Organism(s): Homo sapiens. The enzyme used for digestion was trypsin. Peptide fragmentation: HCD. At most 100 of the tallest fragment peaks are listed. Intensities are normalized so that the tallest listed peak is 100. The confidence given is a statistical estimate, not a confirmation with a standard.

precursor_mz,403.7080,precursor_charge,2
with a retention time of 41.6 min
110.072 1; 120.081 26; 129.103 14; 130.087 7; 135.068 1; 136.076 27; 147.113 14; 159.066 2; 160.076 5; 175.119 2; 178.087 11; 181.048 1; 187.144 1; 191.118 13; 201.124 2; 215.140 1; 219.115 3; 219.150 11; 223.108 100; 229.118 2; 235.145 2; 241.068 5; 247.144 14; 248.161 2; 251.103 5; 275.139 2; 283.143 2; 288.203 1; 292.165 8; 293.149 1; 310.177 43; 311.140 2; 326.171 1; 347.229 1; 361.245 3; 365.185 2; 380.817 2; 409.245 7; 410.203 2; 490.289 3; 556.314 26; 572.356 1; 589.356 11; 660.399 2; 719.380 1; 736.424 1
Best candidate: SYFVYK
Confidence: confident
Mods: none; Elemental formula: C41H55N7O10; Theoretical neutral mass: 805.4010 Da; Mass error: +0.5 ppm; Backbone bonds with an ion: 5 of 5; Protein match: Probable C-mannosyltransferase DPY19L4 (DPY19L4, Q7Z388); Location: 709-714; Taxon: Homo sapiens; Measured neutral mass: 805.401 Da; Order not shown by the fragments: none
Matched peaks: 147.113 y1; 310.177 y2; 409.245 y3; 556.314 y4; 719.380 y5; 251.103 b2; 129.103 y1-H2O; 130.087 y1-NH3; 292.165 y2-H2O; 293.149 y2-NH3; 223.108 a2; 219.150 int(FV-CO); 247.144 int(FV); 283.143 int(YF-CO); 311.140 int(YF); 120.081 Imm-F; 136.076 Imm-Y